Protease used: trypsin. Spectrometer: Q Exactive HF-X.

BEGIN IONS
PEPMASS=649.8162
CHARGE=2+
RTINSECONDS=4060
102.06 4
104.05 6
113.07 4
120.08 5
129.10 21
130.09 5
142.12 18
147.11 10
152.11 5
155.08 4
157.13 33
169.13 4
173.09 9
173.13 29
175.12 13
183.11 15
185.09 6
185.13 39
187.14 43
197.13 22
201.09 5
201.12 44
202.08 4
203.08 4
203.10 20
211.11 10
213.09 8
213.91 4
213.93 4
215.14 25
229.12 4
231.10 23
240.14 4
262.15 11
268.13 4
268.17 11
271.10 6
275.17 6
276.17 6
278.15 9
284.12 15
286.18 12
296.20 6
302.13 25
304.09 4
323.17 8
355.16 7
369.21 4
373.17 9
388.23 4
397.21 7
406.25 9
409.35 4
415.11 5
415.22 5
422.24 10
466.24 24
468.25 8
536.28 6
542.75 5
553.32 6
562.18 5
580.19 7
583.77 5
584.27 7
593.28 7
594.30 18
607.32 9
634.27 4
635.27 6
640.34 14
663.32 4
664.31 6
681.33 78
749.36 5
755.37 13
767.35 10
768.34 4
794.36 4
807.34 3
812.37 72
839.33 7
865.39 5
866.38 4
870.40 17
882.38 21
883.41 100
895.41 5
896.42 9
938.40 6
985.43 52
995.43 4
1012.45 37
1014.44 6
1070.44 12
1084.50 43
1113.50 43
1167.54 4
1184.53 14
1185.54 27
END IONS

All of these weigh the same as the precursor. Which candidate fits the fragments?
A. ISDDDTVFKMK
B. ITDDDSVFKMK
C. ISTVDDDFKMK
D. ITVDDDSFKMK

Answer: D, ITVDDDSFKMK.

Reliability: 0.99
Assignments:
* 104.05 = Imm-M
* 120.08 = Imm-F
* 129.10 = y1-H2O+
* 130.09 = y1-NH3+
* 147.11 = y1+
* 187.14 = a2+
* 197.13 = b2-H2O+
* 215.14 = b2+
* 278.15 = y2+
* 296.20 = b3-H2O+
* 388.23 = y3-H2O+
* 406.25 = y3+
* 536.28 = y4-NH3+
* 542.75 = y9++
* 553.32 = y4+
* 584.27 = y10-H2O++
* 593.28 = y10++
* 640.34 = y5+
* 755.37 = y6+
* 870.40 = y7+
* 985.43 = y8+
* 1084.50 = y9+
* 1167.54 = y10-H2O+
* 1185.54 = y10+
Likely interfering peptide: LATEAMSQGFSR, charge 2, m/z 649.31; its peaks: y1+ 175.12, b2+ 185.13, y2+ 262.15, b3+ 286.18, b4+ 415.22, y4+ 466.24, y5+ 594.30, y6+ 681.33, y7+ 812.37, y8+ 883.41, y9+ 1012.45, y10+ 1113.50, y11+ 1184.53